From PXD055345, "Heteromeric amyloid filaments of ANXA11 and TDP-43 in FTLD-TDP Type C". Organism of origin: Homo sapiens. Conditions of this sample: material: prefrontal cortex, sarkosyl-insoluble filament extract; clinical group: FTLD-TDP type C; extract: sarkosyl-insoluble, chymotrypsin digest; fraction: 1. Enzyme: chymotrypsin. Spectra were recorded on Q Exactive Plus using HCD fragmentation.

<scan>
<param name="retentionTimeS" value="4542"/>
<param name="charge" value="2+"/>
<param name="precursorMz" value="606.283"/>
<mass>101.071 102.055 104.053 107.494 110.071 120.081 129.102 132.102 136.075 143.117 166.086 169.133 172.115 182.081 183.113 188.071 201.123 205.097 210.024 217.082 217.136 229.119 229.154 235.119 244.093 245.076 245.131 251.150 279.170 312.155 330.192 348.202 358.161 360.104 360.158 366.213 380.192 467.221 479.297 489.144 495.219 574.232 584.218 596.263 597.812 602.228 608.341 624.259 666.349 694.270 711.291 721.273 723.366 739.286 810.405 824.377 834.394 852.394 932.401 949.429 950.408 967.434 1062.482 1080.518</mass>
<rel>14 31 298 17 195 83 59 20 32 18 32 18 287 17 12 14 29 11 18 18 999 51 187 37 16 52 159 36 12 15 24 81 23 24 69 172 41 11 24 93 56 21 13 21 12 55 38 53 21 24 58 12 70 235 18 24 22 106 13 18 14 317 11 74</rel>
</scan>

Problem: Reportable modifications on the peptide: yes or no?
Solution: No reportable modification.

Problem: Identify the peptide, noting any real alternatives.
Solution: {"MLDEDEIHPL": "very high, 99%"}

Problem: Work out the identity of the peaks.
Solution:
102.055 → Imm-E
104.053 → Imm-M
110.071 → Imm-H
132.102 → y1
201.123 → internal LD-28
217.082 → internal DE-28
217.136 → a2
229.119 → internal LD
229.154 → y2
235.119 → internal HP
245.076 → internal DE
245.131 → b2
251.150 → internal IH
348.202 → y3-18
358.161 → internal LDE
360.104 → internal DED
360.158 → b3
366.213 → y3
380.192 → internal EIH
479.297 → y4
489.144 → internal DEDE
495.219 → internal DEIH
608.341 → y5
723.366 → y6
834.394 → y7-18
949.429 → y8-18
967.434 → y8
1080.518 → y9

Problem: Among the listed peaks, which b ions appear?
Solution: b2 and b3.

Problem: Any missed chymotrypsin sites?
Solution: 1 left uncut: after L2.

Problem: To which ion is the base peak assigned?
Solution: m/z: 217.136 | Ion: a2 | Description: the first 2 residues (ML), charge 1+, minus CO